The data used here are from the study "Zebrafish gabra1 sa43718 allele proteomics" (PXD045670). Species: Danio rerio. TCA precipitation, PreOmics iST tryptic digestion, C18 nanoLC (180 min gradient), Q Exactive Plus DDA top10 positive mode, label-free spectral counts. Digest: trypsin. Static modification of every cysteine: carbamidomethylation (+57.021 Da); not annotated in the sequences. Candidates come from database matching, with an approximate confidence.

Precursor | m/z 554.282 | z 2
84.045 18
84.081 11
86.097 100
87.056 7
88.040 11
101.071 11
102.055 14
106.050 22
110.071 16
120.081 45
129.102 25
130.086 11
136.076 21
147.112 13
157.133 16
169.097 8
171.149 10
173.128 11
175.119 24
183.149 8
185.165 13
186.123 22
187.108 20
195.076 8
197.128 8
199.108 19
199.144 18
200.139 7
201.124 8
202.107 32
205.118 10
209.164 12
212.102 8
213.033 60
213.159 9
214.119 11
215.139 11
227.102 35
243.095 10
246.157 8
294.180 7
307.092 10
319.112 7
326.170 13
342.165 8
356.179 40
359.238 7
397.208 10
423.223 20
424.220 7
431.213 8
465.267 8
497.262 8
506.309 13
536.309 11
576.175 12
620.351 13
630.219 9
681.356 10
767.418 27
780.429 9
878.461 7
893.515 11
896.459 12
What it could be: {"NPEFNFIAR": "99%"}
Modified residues: none
Monoisotopic mass: 1106.5509 Da
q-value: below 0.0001
Protein: Desmocollin 2-like protein (dsc2l, F1QSQ0)
Location: 237-245
Taxon: Danio rerio
Measured neutral mass: 1106.549 Da
Interpreted peaks: Imm-E-18 at 84.05; Imm-L/I at 86.10; a(1) at 87.06; Imm-E at 102.06; Imm-F at 120.08; y(1) at 175.12; b(2)-17 at 195.08; b(2) at 212.10; y(2) at 246.16; y(3) at 359.24; y(8)^2 at 497.26; y(4) at 506.31; y(5) at 620.35; y(6) at 767.42; y(7)-18 at 878.46; y(7) at 896.46